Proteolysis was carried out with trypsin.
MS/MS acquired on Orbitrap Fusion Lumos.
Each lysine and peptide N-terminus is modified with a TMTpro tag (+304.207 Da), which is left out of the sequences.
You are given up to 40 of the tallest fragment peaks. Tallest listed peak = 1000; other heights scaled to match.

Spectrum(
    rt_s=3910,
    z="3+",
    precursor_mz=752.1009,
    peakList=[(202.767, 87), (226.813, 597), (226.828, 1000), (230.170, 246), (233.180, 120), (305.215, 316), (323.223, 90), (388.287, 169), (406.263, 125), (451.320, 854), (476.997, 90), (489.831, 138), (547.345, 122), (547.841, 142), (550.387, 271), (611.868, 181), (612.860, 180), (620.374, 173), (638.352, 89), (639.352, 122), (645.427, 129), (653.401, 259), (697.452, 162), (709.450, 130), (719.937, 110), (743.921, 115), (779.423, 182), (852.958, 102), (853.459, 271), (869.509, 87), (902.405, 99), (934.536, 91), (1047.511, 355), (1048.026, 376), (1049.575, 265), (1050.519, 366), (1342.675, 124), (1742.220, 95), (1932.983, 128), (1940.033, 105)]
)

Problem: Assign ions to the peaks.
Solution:
- 451.32: y1 +K
- 550.39: y2 +V
- 697.45: y3 +F
- 869.51: y5 +GN(+0.98)
- 489.83: b3^2 +KQI
- 547.35: b4^2 +D
- 611.87: b5^2 +E
- 779.42: b8^2 +YGN(+0.98)
- 852.96: b9^2 +F
- 305.22: whole tag

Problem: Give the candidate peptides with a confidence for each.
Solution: KQIDEYGN(+0.98)FVK (98%)

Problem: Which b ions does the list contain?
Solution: b3, b4, b5, b8 and b9.

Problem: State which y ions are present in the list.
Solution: y1, y2, y3 and y5.

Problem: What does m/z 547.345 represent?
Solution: m/z: 547.345 | Ion: b4^2 | Description: the first 4 residues (KQID), charge 2+

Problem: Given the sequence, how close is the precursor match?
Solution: -0.8 ppm, based on a calculated m/z of 752.1015.